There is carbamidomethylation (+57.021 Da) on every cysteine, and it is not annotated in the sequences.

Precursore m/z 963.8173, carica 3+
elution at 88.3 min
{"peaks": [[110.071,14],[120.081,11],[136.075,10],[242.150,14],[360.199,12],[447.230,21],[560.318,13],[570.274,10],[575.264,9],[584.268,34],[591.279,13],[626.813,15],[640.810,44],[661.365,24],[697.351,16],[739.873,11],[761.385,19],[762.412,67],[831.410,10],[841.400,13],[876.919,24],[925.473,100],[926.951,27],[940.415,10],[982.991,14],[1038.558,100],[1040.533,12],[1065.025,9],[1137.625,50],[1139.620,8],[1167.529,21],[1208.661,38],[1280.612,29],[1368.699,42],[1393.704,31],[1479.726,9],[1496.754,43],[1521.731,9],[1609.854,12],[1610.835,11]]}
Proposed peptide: HDDKLSEDVGALIQCAVLYTTISGQR - confident
Mods: only the fixed ones
Monoisotopic mass: 2888.4338 Da
Taxon: Mus musculus
Observed mass: 2888.430 Da
Order not fixed by the main ion series: H1-A11, G24-R26
Assignments: 1038.558: y9; 925.473: y8; 762.412: y7; 1137.625: y10; 640.810: b12^2+; 1496.754: y13; 1368.699: y12; 1208.661: y11; 584.268: b11^2+; 1393.704: b13; 1280.612: b12; 661.365: y6; 876.919: b16^2+; 1167.529: b11; 447.230: y4; 761.385: b14^2+; 697.351: b13^2+; 982.991: b18^2+; 242.150: internal IQ; 110.071: H immonium; 841.400: b15^2+; 560.318: y5; 360.199: y3; 1609.854: y14; 739.873: y13-18^2+; 136.075: Y immonium; 1479.726: y13-17; 575.264: b11-18^2+

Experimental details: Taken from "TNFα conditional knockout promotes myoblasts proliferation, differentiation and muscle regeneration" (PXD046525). Source species: Mus musculus. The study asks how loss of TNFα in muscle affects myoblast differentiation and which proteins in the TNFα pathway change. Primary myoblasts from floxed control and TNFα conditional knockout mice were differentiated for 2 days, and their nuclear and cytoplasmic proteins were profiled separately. Recorded for this sample: material: primary myoblasts; genotype: floxed control (Tnf flox); time: 2 days differentiation; extract: nuclear protein fraction. Protein cleavage by trypsin. Fragmentation: HCD; instrument: Orbitrap Exploris 480.